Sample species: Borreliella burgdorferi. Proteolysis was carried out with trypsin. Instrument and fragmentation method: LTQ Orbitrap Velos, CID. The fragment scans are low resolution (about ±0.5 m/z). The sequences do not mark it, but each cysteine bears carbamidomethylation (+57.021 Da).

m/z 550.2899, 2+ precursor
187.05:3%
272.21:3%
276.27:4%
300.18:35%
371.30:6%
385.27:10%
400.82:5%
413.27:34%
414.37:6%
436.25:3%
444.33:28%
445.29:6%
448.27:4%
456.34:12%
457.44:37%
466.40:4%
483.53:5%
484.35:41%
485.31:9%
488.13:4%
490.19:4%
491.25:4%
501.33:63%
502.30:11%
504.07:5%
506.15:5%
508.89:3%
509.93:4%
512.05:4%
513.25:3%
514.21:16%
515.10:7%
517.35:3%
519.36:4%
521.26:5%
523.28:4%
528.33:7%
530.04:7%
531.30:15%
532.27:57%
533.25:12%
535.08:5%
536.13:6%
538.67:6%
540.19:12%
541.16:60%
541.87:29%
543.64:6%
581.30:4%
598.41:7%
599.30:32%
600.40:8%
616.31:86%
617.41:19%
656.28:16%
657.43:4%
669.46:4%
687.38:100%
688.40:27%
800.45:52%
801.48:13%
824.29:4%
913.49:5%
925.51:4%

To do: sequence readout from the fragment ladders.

Precursor: m/z 550.2899; charge: 2+; neutral mass: 1098.565 Da.

For the y series, read from the C-terminus and start from water plus a proton (19.018):
y2 276.27: +257.25 = a gap that could be A + W, or C(+57.02) + P, or E + K/Q, or R + T
y4 444.33: +168.06 = a gap that could be A + P
y5 501.33: +57.00 = G
y6 616.31: +114.98 = D
y7 687.38: +71.07 = A
y8 800.45: +113.07 = L/I
y9 913.49: +113.04 = L/I
Subtract the last y ion from the whole peptide (MH+): 186.08 = a gap that could be W, or A + D, or E + G, or S + V

b series, read from the N-terminus, starting from a proton (1.007):
b ion 187.05: +186.04 = a gap that could be W, or A + D, or E + G, or S + V
b ion 300.18: +113.13 = L/I
b ion 413.27: +113.09 = L/I
b ion 484.35: +71.08 = A
b ion 599.30: +114.95 = D
b ion 656.28: +56.98 = G
b ion 925.51: +269.23 = a gap that could be L/I + R
What is left from the last b ion to MH+ less water: 156.05 = R

Between the cleavages of b 925.51 and y 276.27, by the precursor mass: 101.20 = T

These steps get as far as [186.04]LLADG[168.06]TR, leaving the gaps open. Each L may be isoleucine.

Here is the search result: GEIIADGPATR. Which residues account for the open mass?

Gap 186.04 -> GE (186.064)
Gap 168.06 -> PA (168.090)
Peptide mass: 1098.567 Da (calculated).

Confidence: secure
Peak identities: 187.05 b2; 272.21 a3; 276.27 y2; 300.18 b3; 385.27 a4; 400.82 y8^2+; 413.27 b4; 414.37 b4 M+1; 444.33 y4; 445.29 y4 M+1; 456.34 a5; 457.44 y9^2+; 484.35 b5; 485.31 b5 M+1; 501.33 y5; 502.30 y5 M+1; 541.16 prec-H2O^2+; 581.30 b6-H2O; 598.41 y6-H2O; 599.30 b6; 600.40 b6 M+1; 616.31 y6; 617.41 y6 M+1; 656.28 b7; 657.43 b7 M+1; 669.46 y7-H2O; 687.38 y7; 688.40 y7 M+1; 800.45 y8; 801.48 y8 M+1; 913.49 y9; 925.51 b10